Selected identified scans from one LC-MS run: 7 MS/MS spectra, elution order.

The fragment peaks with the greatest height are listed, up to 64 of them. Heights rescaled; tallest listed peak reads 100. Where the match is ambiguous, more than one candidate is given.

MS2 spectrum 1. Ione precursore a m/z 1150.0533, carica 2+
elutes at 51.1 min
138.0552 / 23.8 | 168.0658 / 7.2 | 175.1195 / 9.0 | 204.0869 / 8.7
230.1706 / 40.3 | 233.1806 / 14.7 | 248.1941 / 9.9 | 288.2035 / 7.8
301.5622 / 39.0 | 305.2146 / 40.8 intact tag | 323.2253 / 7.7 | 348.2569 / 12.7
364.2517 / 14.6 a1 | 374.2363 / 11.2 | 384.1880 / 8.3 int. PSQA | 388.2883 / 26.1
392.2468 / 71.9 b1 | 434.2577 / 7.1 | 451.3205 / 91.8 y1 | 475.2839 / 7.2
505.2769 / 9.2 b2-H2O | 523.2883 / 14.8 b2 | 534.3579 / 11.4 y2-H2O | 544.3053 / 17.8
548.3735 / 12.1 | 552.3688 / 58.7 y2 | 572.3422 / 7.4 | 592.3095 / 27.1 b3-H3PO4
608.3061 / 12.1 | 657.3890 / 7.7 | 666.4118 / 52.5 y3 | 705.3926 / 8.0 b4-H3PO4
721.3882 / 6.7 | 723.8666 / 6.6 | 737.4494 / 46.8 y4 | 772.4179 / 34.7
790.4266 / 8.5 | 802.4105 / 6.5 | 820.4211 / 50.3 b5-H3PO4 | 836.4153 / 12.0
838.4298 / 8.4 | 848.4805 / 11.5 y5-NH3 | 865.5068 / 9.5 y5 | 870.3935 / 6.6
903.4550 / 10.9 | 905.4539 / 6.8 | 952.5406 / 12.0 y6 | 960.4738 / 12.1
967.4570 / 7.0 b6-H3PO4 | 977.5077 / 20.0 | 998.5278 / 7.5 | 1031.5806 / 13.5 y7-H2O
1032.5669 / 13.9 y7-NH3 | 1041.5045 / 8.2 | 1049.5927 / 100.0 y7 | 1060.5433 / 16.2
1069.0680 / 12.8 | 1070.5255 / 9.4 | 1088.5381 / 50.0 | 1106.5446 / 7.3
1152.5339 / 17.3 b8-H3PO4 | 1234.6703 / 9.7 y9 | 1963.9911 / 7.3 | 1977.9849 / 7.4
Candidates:
1) [+304.2071]-SMS[+79.9663]LDM[+15.9949]GQPSQANTK[+304.2071], 0.99
Mods: a TMTpro tag on the N-terminus, phosphorylation on S3, oxidation on M6 and a TMTpro tag on K15
Calculated mass: 2298.0882 Da
Error: +1.7 ppm
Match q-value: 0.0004
Observed mass: 2298.092 Da

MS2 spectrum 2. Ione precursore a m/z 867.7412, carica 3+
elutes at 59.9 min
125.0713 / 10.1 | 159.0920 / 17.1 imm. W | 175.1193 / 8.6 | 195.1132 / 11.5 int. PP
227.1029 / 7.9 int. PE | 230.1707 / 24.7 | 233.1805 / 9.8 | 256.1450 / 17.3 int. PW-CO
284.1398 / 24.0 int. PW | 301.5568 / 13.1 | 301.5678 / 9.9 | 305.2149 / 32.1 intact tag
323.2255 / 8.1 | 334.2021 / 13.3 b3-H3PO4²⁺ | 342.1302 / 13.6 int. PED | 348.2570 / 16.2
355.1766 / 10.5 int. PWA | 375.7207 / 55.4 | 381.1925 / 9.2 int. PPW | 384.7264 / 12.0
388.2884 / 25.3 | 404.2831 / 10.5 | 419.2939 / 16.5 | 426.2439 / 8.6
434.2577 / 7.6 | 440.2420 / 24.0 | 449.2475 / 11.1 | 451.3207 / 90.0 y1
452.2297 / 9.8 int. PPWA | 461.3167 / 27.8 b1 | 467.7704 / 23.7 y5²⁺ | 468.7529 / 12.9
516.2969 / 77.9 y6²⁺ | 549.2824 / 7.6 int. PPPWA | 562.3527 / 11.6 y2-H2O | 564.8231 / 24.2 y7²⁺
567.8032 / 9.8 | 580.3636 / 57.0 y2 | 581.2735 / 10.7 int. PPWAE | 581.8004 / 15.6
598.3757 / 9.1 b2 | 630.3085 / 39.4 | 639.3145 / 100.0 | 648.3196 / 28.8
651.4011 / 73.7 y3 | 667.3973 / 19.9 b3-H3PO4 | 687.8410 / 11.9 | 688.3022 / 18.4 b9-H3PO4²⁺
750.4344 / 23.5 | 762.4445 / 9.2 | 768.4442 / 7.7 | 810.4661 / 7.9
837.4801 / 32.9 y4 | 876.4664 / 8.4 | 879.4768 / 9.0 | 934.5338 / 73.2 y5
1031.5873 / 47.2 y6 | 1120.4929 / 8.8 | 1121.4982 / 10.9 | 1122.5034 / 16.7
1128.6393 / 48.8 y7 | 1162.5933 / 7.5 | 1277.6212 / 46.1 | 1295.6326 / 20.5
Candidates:
1) [+304.2071]-RHS[+79.9663]T[+79.9663]EGPEDPPPWAEK[+304.2071], 0.99
Mods: a TMTpro tag on the N-terminus, phosphorylation on S3, phosphorylation on T4 and a TMTpro tag on K16
Calculated mass: 2600.1959 Da
Error: +2.3 ppm
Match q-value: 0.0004
Observed mass: 2600.202 Da

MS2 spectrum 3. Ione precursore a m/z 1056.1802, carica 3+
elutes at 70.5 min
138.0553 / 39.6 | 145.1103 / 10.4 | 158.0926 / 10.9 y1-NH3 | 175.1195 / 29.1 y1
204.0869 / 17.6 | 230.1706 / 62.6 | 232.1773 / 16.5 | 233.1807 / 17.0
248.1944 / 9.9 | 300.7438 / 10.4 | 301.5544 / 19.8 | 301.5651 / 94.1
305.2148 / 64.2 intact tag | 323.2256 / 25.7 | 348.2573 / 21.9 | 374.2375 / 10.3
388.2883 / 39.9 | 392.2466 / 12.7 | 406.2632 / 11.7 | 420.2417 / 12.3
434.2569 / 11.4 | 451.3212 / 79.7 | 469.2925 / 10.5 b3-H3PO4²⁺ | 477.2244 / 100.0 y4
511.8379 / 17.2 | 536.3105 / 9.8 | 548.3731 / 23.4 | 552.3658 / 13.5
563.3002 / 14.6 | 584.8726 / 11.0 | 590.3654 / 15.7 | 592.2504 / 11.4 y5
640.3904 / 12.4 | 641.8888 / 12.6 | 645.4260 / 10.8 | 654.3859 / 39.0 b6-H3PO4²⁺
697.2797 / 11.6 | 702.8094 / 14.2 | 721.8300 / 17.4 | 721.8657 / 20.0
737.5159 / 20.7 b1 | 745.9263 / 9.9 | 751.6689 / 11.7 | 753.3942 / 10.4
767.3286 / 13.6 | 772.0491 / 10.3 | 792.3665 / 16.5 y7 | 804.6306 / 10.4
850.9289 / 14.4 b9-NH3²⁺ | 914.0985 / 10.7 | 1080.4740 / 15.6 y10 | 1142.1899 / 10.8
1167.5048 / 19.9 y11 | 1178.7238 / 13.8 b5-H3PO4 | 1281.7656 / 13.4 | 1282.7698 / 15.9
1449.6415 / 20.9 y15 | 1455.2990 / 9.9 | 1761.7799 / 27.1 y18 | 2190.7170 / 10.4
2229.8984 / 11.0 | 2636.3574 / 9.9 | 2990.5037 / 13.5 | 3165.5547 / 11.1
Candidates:
1) [+304.2071]-K[+304.2071]MS[+79.9663]LQEPSQGGPASSSNSLDMNGR, 0.90
Mods: a TMTpro tag on the N-terminus, a TMTpro tag on K1 and phosphorylation on S3
Calculated mass: 3165.5081 Da
Error: +3.4 ppm
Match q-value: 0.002
Observed mass: 3165.519 Da

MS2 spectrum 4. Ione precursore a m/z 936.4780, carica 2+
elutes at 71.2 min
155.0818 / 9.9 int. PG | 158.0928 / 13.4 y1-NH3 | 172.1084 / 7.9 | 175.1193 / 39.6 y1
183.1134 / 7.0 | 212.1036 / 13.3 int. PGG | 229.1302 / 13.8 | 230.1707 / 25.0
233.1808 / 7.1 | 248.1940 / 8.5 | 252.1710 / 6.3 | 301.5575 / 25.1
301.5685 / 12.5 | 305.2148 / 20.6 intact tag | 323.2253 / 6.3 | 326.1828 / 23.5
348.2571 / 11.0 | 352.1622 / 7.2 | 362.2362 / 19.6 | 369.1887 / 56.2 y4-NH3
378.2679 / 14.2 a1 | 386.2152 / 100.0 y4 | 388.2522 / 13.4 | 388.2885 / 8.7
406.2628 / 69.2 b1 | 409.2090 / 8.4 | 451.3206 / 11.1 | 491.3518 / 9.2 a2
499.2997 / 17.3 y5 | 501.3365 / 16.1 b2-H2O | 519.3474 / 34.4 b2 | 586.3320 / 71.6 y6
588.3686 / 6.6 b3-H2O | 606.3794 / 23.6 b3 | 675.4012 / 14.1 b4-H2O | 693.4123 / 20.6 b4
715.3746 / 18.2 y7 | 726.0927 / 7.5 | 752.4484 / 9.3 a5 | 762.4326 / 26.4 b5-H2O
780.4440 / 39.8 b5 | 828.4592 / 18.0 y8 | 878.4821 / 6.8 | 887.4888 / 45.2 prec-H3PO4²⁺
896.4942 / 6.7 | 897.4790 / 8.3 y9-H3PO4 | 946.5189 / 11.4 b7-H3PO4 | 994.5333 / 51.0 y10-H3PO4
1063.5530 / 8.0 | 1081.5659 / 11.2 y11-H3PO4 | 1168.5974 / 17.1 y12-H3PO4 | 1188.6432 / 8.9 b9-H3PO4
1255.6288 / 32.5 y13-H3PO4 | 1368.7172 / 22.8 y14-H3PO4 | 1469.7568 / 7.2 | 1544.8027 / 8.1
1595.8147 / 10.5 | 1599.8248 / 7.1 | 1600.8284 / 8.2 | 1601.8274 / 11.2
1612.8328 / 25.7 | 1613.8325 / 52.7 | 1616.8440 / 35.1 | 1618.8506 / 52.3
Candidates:
1) [+304.2071]-TISSSPS[+79.9663]IESLPGGR, 0.99
Mods: a TMTpro tag on the N-terminus and phosphorylation on S7
Calculated mass: 1870.9362 Da
Error: +2.8 ppm
Observed mass: 1870.941 Da

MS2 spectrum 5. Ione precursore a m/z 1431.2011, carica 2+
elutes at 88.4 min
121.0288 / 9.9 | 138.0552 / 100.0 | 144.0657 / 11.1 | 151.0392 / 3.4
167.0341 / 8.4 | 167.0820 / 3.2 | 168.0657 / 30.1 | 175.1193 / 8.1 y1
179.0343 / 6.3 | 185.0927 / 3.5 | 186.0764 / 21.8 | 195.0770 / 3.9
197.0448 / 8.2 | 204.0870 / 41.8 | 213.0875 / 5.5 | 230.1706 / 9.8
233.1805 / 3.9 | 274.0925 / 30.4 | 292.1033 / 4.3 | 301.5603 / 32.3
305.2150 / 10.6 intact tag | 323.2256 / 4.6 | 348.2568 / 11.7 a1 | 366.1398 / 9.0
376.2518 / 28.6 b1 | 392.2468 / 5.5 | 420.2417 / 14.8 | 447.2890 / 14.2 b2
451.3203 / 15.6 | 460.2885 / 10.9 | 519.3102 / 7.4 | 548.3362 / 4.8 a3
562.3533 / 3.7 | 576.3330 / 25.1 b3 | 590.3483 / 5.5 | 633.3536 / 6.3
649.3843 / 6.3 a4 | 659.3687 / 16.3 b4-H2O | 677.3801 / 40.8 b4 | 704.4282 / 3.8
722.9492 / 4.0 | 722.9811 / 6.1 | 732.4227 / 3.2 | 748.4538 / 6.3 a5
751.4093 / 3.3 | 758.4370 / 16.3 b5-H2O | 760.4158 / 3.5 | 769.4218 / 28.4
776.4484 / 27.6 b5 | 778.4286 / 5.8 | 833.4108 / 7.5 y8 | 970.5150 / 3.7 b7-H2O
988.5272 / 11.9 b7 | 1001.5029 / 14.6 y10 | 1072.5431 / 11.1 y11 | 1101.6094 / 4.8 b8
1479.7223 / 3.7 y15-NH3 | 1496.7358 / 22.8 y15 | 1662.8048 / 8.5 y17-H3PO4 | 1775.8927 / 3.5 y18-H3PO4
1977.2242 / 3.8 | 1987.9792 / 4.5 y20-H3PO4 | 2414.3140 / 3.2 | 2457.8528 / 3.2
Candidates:
1) [+304.2071]-AAETVPDLPS[+79.9663]PPTEAPAPASNTSTR, 0.99
Mods: a TMTpro tag on the N-terminus and phosphorylation on S10
Calculated mass: 2860.3816 Da
Error: +2.1 ppm
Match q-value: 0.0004
Observed mass: 2860.388 Da

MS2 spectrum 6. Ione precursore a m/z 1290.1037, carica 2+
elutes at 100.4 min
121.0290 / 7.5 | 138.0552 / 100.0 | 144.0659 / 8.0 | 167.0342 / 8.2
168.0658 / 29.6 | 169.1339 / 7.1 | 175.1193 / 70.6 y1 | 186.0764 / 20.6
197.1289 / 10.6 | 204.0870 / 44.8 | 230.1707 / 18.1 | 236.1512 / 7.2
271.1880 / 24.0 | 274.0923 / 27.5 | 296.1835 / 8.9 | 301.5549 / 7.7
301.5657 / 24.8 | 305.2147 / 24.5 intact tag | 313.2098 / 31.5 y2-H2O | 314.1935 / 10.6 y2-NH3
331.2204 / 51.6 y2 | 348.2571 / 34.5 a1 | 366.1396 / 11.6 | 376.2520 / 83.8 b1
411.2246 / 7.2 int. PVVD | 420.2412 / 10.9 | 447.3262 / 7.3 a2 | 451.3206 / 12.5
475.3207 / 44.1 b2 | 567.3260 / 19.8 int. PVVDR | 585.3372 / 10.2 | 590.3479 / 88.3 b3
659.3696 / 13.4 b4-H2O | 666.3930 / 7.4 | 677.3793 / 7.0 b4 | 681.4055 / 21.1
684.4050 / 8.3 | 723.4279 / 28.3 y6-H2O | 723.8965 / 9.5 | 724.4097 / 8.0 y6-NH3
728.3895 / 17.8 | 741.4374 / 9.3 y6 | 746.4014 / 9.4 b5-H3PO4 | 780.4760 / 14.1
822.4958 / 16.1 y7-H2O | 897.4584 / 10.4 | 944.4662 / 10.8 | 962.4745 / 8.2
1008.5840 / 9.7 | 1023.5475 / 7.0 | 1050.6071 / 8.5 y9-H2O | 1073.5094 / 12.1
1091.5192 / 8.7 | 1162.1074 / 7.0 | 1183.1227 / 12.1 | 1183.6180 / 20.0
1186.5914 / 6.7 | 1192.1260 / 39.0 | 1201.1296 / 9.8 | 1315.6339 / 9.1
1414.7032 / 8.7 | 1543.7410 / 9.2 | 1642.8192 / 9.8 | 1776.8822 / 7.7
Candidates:
1) [+304.2071]-AVDSS[+79.9663]S[+79.9663]EEIEVEVPVVDRR, 0.85
Mods: a TMTpro tag on the N-terminus, phosphorylation on S5 and phosphorylation on S6
Calculated mass: 2578.1889 Da
Error: +1.5 ppm
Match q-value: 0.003
Observed mass: 2578.193 Da

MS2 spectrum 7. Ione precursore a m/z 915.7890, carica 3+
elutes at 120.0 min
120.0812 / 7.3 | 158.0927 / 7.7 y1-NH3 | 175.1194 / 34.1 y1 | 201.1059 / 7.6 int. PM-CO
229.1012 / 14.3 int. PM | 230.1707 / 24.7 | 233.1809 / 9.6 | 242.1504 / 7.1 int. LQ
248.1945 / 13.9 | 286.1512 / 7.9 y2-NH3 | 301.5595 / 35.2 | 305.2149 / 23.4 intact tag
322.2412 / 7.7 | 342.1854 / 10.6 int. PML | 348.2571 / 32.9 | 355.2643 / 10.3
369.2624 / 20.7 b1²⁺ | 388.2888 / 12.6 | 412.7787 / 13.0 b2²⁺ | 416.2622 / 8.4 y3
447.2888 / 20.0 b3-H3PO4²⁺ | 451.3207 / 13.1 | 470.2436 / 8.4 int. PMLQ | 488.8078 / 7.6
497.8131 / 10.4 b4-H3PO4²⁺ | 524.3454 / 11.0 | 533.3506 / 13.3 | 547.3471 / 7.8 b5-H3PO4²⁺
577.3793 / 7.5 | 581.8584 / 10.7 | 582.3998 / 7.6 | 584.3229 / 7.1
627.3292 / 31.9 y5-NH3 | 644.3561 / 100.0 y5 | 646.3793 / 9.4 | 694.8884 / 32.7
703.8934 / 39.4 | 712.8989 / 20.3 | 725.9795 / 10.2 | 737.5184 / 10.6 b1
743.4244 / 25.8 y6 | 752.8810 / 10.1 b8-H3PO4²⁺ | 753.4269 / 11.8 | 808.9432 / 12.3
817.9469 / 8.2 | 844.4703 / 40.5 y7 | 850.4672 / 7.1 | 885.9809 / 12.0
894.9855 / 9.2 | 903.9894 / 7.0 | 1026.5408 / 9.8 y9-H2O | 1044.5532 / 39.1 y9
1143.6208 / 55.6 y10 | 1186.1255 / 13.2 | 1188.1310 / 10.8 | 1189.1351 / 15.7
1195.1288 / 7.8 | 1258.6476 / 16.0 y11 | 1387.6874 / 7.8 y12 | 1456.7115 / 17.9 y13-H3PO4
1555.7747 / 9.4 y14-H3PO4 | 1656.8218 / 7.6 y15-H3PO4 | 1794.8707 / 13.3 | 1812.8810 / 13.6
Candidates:
1) [+304.2071]-K[+304.2071]SS[+79.9663]TVS[+79.9663]EDVEATVPMLQR, 0.95
Mods: a TMTpro tag on the N-terminus, a TMTpro tag on K1, phosphorylation on S3 and phosphorylation on S6
Calculated mass: 2744.3354 Da
Error: +3.6 ppm
Observed mass: 2744.345 Da

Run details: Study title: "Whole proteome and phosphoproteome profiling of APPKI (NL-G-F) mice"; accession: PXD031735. The sample originates from Mus musculus. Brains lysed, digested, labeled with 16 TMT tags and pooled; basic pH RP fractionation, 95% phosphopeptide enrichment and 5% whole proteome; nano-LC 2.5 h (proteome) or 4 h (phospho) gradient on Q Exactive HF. Recorded for this sample: material: brain. Peptides were produced with trypsin as the protease. Note that the data were acquired on Q Exactive HF with HCD fragmentation.